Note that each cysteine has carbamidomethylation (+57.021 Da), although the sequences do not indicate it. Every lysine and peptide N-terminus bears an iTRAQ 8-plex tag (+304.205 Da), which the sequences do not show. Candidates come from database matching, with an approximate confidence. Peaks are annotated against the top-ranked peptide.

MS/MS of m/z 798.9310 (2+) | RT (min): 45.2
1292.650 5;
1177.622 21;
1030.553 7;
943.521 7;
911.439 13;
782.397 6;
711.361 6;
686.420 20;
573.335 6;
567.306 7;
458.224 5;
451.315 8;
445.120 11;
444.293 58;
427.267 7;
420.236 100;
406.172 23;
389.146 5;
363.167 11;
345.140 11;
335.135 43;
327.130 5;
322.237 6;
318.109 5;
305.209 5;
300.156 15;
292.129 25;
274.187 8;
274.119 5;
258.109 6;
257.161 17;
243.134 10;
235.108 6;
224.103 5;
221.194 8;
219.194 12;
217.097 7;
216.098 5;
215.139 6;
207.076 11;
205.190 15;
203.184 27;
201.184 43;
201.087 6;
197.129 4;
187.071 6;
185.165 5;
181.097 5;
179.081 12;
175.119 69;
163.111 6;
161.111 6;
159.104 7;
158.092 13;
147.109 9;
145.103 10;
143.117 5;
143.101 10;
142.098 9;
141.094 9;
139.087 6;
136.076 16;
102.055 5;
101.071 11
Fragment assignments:
175.119 → y1+
274.187 → y2+
444.293 → y4+
573.335 → y5+
686.420 → y6+
943.521 → y9+
1030.553 → y10+
1177.622 → y11+
420.236 → b1+
567.306 → b2+
711.361 → b4+
782.397 → b5+
911.439 → b6+
158.092 → y1-NH3+
257.161 → y2-NH3+
427.267 → y4-NH3+
187.071 → int EG
201.087 → int AE
215.139 → int EL-CO
216.098 → int SGA
217.097 → int FS-H2O
235.108 → int FS
243.134 → int EL
258.109 → int GAE
274.119 → int FSG-H2O
292.129 → int FSG
300.156 → int LEG
345.140 → int SGAE
363.167 → int FSGA
102.055 → Imm-E
305.209 → whole tag
Interpretation: N(+0.98)FSGAELEGLVR
Assignment confidence: 99%
Elemental formula: C63[13C]7H113N18[15N]O23; Calculated monoisotopic mass: 1595.8462 Da; Mass error: +0.8 ppm; Bond coverage: 10 of 11; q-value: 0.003; Order not fixed by the main ion series: G9-L10

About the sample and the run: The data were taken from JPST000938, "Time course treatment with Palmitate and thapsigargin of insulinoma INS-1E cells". The sample comes from Rattus rattus. Rat INS-1E insulinoma cells were treated with palmitate or thapsigargin over a time course (0, 4, 16, 24 h) in biological duplicate, each set labelled with iTRAQ 8-plex. The study maps the beta-cell proteome response to lipotoxicity and ER stress. Recorded for this sample: material: INS-1E insulinoma cells; strain: INS-1E. Protease used: trypsin. Instrument: LTQ Orbitrap Velos, HCD.